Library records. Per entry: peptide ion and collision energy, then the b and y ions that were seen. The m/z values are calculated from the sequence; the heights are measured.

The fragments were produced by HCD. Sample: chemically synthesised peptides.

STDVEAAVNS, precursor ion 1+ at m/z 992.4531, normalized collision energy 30
m/z 220.093 (21) <y2>
m/z 304.114 (54) <b3>
m/z 319.161 (12) <y3>
m/z 403.182 (38) <b4>
m/z 532.225 (34) <b5>
m/z 603.262 (59) <b6>
m/z 674.299 (100) <b7>
m/z 773.368 (23) <b8>

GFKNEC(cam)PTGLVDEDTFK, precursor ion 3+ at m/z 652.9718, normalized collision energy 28
m/z 147.113 (6) <y1>
m/z 205.097 (4) <b2>
m/z 288.642 (2) <b5(2+)>
m/z 294.181 (8) <y2>
m/z 368.658 (3) <b6(2+)>
m/z 395.229 (11) <y3>
m/z 417.184 (3) <b7(2+)>
m/z 427.201 (7) <y7(2+)>
m/z 447.235 (4) <b4>
m/z 467.708 (9) <b8(2+)>
m/z 496.219 (6) <b9(2+)>
m/z 510.256 (13) <y4>
m/z 552.761 (9) <b10(2+)>
m/z 576.278 (10) <b5>
m/z 602.295 (6) <b11(2+)>
m/z 611.304 (22) <y11(2+)>
m/z 639.298 (26) <y5>
m/z 691.319 (5) <y12(2+)>
m/z 736.308 (38) <b6>
m/z 754.325 (100) <y6>
m/z 853.394 (95) <y7>
m/z 876.909 (14) <y15(2+)>
m/z 934.409 (6) <b8>
m/z 966.478 (18) <y8>
m/z 991.430 (20) <b9>
m/z 1023.499 (61) <y9>
m/z 1104.514 (14) <b10>
m/z 1124.547 (14) <y10>
m/z 1203.583 (6) <b11>
m/z 1221.600 (11) <y11>

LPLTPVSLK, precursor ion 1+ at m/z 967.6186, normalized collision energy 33
m/z 147.113 (4) <y1>
m/z 211.144 (12) <b2>
m/z 260.197 (3) <y2>
m/z 324.228 (6) <b3>
m/z 347.229 (19) <y3>
m/z 425.276 (23) <b4>
m/z 446.297 (3) <y4>
m/z 522.329 (2) <b5>
m/z 543.350 (100) <y5>
m/z 621.397 (10) <b6>
m/z 644.398 (21) <y6>
m/z 708.429 (9) <b7>
m/z 757.482 (4) <y7>
m/z 821.513 (5) <b8>
m/z 854.535 (17) <y8>

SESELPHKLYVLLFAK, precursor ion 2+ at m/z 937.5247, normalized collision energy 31
m/z 147.113 (34) <y1>
m/z 217.082 (75) <b2>
m/z 218.150 (52) <y2>
m/z 304.114 (23) <b3>
m/z 365.218 (60) <y3>
m/z 433.157 (52) <b4>
m/z 478.302 (30) <y4>
m/z 546.241 (17) <b5>
m/z 591.386 (18) <y5>
m/z 592.801 (12) <b10(2+)>
m/z 616.382 (27) <y10(2+)>
m/z 642.335 (15) <b11(2+)>
m/z 643.293 (5) <b6>
m/z 664.908 (84) <y11(2+)>
m/z 690.455 (12) <y6>
m/z 698.877 (30) <b12(2+)>
m/z 721.450 (25) <y12(2+)>
m/z 755.419 (17) <b13(2+)>
m/z 780.352 (12) <b7>
m/z 785.971 (4) <y13(2+)>
m/z 828.953 (7) <b14(2+)>
m/z 829.487 (26) <y14(2+)>
m/z 853.518 (20) <y7>
m/z 864.472 (4) <b15(2+)>
m/z 908.447 (18) <b8>
m/z 966.602 (32) <y8>
m/z 1021.531 (14) <b9>
m/z 1094.697 (33) <y9>
m/z 1184.595 (15) <b10>
m/z 1231.756 (16) <y10>
m/z 1283.663 (20) <b11>
m/z 1328.809 (100) <y11>
m/z 1396.747 (29) <b12>
m/z 1441.893 (3) <y12>
m/z 1509.831 (25) <b13>
m/z 1656.900 (11) <b14>
m/z 1657.968 (4) <y14>
m/z 1727.937 (5) <b15>